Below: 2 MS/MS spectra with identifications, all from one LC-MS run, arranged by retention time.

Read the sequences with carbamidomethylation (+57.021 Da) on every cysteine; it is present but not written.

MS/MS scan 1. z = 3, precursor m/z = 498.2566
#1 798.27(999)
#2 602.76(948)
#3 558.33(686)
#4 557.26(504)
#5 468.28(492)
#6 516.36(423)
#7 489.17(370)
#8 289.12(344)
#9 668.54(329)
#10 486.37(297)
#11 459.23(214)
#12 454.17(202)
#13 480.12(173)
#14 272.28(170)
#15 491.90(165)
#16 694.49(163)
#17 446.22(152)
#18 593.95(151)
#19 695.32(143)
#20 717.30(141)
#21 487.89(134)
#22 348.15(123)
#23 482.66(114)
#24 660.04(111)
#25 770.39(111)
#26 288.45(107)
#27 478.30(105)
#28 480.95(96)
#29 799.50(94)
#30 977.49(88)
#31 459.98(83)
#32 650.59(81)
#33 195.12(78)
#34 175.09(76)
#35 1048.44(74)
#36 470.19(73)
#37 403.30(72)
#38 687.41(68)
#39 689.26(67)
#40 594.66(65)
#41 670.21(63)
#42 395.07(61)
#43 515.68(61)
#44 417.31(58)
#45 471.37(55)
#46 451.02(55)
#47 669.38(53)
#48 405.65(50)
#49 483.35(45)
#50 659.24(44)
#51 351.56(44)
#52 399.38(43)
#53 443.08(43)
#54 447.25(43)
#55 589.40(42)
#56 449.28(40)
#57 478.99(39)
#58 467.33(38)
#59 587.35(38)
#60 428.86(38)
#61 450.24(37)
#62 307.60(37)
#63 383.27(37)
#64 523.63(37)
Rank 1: RPYVPGQHGPN(deam)NR, very likely
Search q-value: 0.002
Assignments:
#1 798.27(999) b7
#2 602.76(948) b11^2
#3 558.33(686) y5
#4 557.26(504) ?
#5 468.28(492) b8^2
#6 516.36(423) b4
#7 489.17(370) y9^2
#8 289.12(344) y2
#9 668.54(329) y12^2
#10 486.37(297) ?
#11 459.23(214) b8-H2O^2
#12 454.17(202) ?
#13 480.12(173) ?
#14 272.28(170) y2-NH3
#15 491.90(165) ?
#16 694.49(163) ?
#17 446.22(152) y12^3
#18 593.95(151) b11-H2O^2
#19 695.32(143) ?
#20 717.30(141) ?
#21 487.89(134) b9-H2O^2
#22 348.15(123) y6^2
#23 482.66(114) ?
#24 660.04(111) b12^2
#25 770.39(111) ?
#26 288.45(107) ?
#27 478.30(105) ?
#28 480.95(96) ?
#29 799.50(94) ?
#30 977.49(88) y9
#31 459.98(83) ?
#32 650.59(81) ?
#33 195.12(78) ?
#34 175.09(76) y1
#35 1048.44(74) ?
#36 470.19(73) ?
#37 403.30(72) ?
#38 687.41(68) ?
#39 689.26(67) ?
#40 594.66(65) ?
#41 670.21(63) b6
#42 395.07(61) ?
#43 515.68(61) ?
#44 417.31(58) b3
#45 471.37(55) ?
#46 451.02(55) ?
#47 669.38(53) ?
#48 405.65(50) ?
#49 483.35(45) ?
#50 659.24(44) ?
#51 351.56(44) ?
#52 399.38(43) ?
#53 443.08(43) ?
#54 447.25(43) ?
#55 589.40(42) ?
#56 449.28(40) ?
#57 478.99(39) ?
#58 467.33(38) ?
#59 587.35(38) ?
#60 428.86(38) ?
#61 450.24(37) ?
#62 307.60(37) ?
#63 383.27(37) ?
#64 523.63(37) ?

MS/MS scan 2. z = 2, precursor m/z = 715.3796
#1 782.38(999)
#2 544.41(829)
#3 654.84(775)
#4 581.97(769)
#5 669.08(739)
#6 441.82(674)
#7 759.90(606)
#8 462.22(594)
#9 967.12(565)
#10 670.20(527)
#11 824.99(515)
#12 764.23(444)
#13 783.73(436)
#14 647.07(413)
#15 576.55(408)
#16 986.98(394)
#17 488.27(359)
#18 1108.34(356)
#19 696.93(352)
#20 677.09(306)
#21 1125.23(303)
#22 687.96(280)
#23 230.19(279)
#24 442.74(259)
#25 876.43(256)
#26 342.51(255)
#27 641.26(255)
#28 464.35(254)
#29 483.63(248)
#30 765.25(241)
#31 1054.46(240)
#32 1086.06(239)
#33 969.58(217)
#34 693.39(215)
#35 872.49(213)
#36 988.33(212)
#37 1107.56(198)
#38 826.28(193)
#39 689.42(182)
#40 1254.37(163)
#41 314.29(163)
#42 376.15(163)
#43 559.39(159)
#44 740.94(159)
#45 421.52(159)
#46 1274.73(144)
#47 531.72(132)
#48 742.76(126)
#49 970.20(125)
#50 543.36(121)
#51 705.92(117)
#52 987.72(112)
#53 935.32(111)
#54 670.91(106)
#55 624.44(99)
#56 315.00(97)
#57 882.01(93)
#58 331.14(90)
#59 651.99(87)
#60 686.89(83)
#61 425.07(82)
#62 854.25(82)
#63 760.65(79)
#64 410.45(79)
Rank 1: DNIVNIIANSAER at M+1, near certain
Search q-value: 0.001
Assignments:
#1 782.38(999) b7
#2 544.41(829) ?
#3 654.84(775) ?
#4 581.97(769) ?
#5 669.08(739) b6
#6 441.82(674) b4
#7 759.90(606) y7
#8 462.22(594) y4
#9 967.12(565) b9
#10 670.20(527) ?
#11 824.99(515) ?
#12 764.23(444) b7-H2O
#13 783.73(436) ?
#14 647.07(413) y6
#15 576.55(408) ?
#16 986.98(394) ?
#17 488.27(359) ?
#18 1108.34(356) ?
#19 696.93(352) ?
#20 677.09(306) ?
#21 1125.23(303) b11
#22 687.96(280) ?
#23 230.19(279) ?
#24 442.74(259) b4 iso1
#25 876.43(256) ?
#26 342.51(255) ?
#27 641.26(255) ?
#28 464.35(254) ?
#29 483.63(248) ?
#30 765.25(241) b7-H2O iso1
#31 1054.46(240) b10
#32 1086.06(239) ?
#33 969.58(217) ?
#34 693.39(215) ?
#35 872.49(213) ?
#36 988.33(212) ?
#37 1107.56(198) ?
#38 826.28(193) ?
#39 689.42(182) ?
#40 1254.37(163) b12
#41 314.29(163) ?
#42 376.15(163) ?
#43 559.39(159) ?
#44 740.94(159) ?
#45 421.52(159) ?
#46 1274.73(144) ?
#47 531.72(132) ?
#48 742.76(126) ?
#49 970.20(125) y9-NH3
#50 543.36(121) ?
#51 705.92(117) precursor-H2O^2
#52 987.72(112) ?
#53 935.32(111) ?
#54 670.91(106) ?
#55 624.44(99) ?
#56 315.00(97) a3
#57 882.01(93) ?
#58 331.14(90) ?
#59 651.99(87) b6-NH3
#60 686.89(83) ?
#61 425.07(82) b4-NH3
#62 854.25(82) ?
#63 760.65(79) ?
#64 410.45(79) ?

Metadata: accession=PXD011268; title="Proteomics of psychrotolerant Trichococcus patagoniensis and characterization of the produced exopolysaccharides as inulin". The specimen is from Trichococcus patagoniensis. The enzyme used for digestion was trypsin. How were the spectra acquired? On LTQ Orbitrap, using CID. Fragments were measured at unit resolution, so match them within 0.5 m/z.